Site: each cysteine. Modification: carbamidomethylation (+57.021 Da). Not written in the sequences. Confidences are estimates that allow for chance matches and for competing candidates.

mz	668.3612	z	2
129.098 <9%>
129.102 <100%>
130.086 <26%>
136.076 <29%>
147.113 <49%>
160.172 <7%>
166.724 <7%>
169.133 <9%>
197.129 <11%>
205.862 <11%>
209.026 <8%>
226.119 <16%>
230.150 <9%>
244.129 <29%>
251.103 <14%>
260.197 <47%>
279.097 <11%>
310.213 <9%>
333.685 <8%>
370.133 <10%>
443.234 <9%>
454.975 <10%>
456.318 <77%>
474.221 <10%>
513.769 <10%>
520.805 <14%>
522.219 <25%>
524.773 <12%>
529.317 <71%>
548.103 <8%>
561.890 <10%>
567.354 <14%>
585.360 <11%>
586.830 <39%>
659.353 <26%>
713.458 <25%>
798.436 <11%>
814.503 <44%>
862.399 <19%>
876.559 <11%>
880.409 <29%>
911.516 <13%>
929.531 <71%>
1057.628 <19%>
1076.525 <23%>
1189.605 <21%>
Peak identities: 129.10 y1-18, 130.09 y1-17, 136.08 imm(Y), 147.11 y1, 169.13 int. PV-28, 197.13 int. PV, 230.15 int. TK, 244.13 int. DK, 251.10 a2, 260.20 y2, 279.10 b2, 310.21 int. PVI, 456.32 y4, 474.22 int. DTKE, 520.81 y9-17^2, 522.22 b4, 529.32 y9^2, 567.35 y5-18, 585.36 y5, 586.83 y10^2, 659.35 precursor-18^2, 713.46 y6, 814.50 y7, 862.40 b7-18, 880.41 b7, 911.52 y8-18, 929.53 y8, 1057.63 y9, 1076.53 b9, 1189.61 b10
Top hit: YDKDTKEPVIK
P(correct): 0.99
Modifications: none
Matched intensity: 85%
Cleavages seen: 9 of 10
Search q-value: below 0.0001
Source protein: Small ribosomal subunit protein uS8 (rpsH, A5FN07)
Position in protein: 65-75
Neutral mass: 1334.708 Da
Order not fixed by the main ion series: P8-V9

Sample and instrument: Species sampled: Flavobacterium johnsoniae UW101. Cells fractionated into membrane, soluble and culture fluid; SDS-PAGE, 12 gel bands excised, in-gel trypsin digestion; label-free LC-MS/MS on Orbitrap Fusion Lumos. Recorded for this sample: strain: UW101; extract: SDS-PAGE gel bands, trypsin digest. The peptides result from digestion with trypsin. Data acquired on Orbitrap Fusion Lumos.